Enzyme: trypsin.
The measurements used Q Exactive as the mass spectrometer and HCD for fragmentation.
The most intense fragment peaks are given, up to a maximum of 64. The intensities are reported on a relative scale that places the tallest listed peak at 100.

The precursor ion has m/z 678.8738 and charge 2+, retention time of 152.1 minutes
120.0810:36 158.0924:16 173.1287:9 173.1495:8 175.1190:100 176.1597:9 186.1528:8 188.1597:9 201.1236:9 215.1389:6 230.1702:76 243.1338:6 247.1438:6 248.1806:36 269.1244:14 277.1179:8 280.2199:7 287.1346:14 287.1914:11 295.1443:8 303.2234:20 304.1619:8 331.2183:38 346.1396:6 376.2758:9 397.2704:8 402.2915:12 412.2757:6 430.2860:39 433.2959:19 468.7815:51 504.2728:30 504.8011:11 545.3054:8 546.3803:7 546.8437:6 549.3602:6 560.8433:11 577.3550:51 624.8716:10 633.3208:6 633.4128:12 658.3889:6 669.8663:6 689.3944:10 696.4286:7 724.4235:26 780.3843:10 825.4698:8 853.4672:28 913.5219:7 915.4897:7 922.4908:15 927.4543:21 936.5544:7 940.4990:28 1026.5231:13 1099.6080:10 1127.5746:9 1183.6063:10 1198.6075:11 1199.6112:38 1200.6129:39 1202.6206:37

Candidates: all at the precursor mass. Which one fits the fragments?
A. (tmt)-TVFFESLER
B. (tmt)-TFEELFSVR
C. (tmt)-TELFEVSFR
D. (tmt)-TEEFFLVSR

Select A ((tmt)-TVFFESLER).

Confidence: 0.99
Marked peaks: {"y1": 175.12, "intact tag": 230.17, "b3": 577.36, "b2": 430.29, "b1": 331.22, "imm F": 120.08, "y4": 504.27, "b5": 853.47, "b6": 940.50, "b4": 724.42, "y7": 927.45, "a1": 303.22, "y1-NH3": 158.09, "b6-H2O": 922.49, "y2-NH3": 287.13, "y8": 1026.52, "a2": 402.29, "y6": 780.38, "internal SL-CO": 173.13, "internal SL": 201.12, "internal FE": 277.12, "internal FF": 295.14, "y2": 304.16, "a5": 825.47, "a4": 696.43, "internal LE-CO": 215.14, "internal VF": 247.14, "internal LE": 243.13, "parent-H2O^2+": 669.87, "b2-H2O": 412.28, "y5": 633.32, "a3": 549.36}
Probable co-eluting peptide: (tmt)-K(tmt)YADALQEIIQER [z=3] - y4 545.31, y5 658.39, y7 915.49, b4 936.55, y9 1099.61